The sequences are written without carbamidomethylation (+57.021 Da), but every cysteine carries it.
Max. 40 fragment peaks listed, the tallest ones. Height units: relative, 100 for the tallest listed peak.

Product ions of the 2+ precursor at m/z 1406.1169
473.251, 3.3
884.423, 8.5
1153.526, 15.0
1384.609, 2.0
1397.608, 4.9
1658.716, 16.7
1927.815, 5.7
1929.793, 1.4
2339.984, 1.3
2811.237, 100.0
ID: GGSRPGGSGGANGTGGTGGTDGPDAGGPEGPSGR
Confidence: 60%
Could also be: anything else 40%
Peak labels:
mz,ion
473.251,y5
884.423,y10
1153.526,y13
1397.608,prec-17(2+)
1658.716,b21
1927.815,b24
2339.984,y29-17
2811.237,prec

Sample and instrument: The material is from Streptomyces rimosus subsp. rimosus. The sample: material: cells. The proteins had been digested by trypsin. The data come from Q Exactive HF. The peak lists were processed by MaxQuant, which moves fragments of known charge to their 1+ m/z.